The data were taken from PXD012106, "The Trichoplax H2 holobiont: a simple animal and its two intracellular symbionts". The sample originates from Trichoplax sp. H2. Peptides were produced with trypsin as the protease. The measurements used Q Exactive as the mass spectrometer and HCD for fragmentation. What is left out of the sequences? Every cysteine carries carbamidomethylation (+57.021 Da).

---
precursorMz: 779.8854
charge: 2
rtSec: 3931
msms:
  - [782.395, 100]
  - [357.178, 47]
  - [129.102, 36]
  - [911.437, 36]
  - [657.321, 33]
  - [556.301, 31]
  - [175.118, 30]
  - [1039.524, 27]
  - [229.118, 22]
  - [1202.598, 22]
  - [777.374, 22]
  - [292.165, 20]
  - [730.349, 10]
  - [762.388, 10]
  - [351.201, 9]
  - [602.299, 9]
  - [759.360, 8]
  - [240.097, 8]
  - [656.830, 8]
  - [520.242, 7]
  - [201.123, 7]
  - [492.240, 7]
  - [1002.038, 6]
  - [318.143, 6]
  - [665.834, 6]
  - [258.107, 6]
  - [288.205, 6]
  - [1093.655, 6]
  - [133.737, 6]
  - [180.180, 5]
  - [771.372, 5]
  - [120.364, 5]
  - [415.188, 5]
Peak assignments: 175.118: y1 +R, 288.205: y2 +L, 556.301: y4 +HM, 782.395: y6 +PE, 911.437: y7 +E, 1039.524: y8 +K, 1202.598: y9 +Y, 665.834: y10++ +Q, 730.349: y11++ +E, 229.118: b2 +VE, 357.178: b3 +Q, 520.242: b4 +Y, 777.374: b6 +KE, 656.830: y10-H2O++, 657.321: y10-NH3++, 759.360: b6-H2O, 201.123: a2, 771.372: precursor-NH3++, 240.097: internal-EQ-H2O, 258.107: internal-EQ, 292.165: internal-YK
Peptide: VEQYKEPEHMLR
Match probability: 99%
Lower-ranked matches: -
Mods: none | Calculated mass: 1557.7610 Da | Matched intensity: 81% | Bond coverage: 9 of 11 | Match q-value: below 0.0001 | Protein match: HP domain-containing protein (TRIADDRAFT_54421, B3RRZ6) | Position in protein: 496-507 | Order not fixed by the main ion series: P7-E8, H9-M10